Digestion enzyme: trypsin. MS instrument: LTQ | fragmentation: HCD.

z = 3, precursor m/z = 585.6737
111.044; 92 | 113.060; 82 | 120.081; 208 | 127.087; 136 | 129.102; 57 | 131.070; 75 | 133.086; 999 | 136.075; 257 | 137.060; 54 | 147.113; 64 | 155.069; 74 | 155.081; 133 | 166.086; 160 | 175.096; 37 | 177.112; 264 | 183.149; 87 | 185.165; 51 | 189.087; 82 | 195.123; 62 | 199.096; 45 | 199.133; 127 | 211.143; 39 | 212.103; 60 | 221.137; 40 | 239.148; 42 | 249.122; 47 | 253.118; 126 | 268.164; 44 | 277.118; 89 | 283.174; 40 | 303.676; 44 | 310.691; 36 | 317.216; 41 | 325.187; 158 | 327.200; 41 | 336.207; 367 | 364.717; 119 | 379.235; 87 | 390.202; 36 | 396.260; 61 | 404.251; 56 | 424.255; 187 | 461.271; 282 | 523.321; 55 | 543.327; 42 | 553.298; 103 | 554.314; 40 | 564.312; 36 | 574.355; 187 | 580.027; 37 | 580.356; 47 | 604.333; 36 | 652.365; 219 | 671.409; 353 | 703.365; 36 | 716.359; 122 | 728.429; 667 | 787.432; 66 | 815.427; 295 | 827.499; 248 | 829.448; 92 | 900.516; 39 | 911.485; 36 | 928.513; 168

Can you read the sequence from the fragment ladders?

The 3+ precursor at m/z 585.6737 corresponds to a neutral mass of 1753.999 Da.

y-ion ladder, read starting at the C-terminus, from H2O plus a proton (19.018):
y1 147.113: +128.095 = K
y3 317.216: +170.103 = possibly A + V, or G + L/I (order not shown)
y4 404.251: +87.035 = S
y5 461.271: +57.020 = G
y6 574.355: +113.084 = L/I
y7 671.409: +97.054 = P
y8 728.429: +57.020 = G
y9 827.499: +99.070 = V
From the last y ion to the intact peptide (MH+): 927.51 = residues not identified by this step

b series, read from the N-terminus, beginning at a proton (1.007):
b(n) 424.255: +423.248 = residues not identified by this step
b(n) 523.321: +99.066 = V
b(n) 652.365: +129.044 = E
b(n) 815.427: +163.062 = Y
b(n) 928.513: +113.086 = L/I

Combined: <gap 423.248>VEYLVGPLGS<gap 170.103>K. These steps give only the mass of each gap. L = Leu or Ile.

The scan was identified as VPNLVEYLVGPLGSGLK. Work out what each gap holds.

VPNL weighs 423.248, for the gap of 423.248.
GL weighs 170.106, for the gap of 170.103.
Peptide mass: 1753.998 Da (calculated).

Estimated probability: 99%
Matched peaks:
147.11	y(1)
317.22	y(3)
404.25	y(4)
461.27	y(5)
574.36	y(6)
671.41	y(7)
336.21	y(7)++
728.43	y(8)
364.72	y(8)++
827.50	y(9)
424.26	b(4)
523.32	b(5)
652.37	b(6)
815.43	b(7)
928.51	b(8)
129.10	y(1)-H2O
327.20	y(7)-H2O++
911.49	b(8)-NH3
283.17	a(3)
396.26	a(4)
787.43	a(7)
900.52	a(8)
127.09	internal GP-CO
155.08	internal GP
183.15	internal PL-CO
211.14	internal PL
212.10	internal PN
268.16	internal GPL
325.19	internal PNL
553.30	internal PNLVE
716.36	internal PNLVEY
136.08	imm Y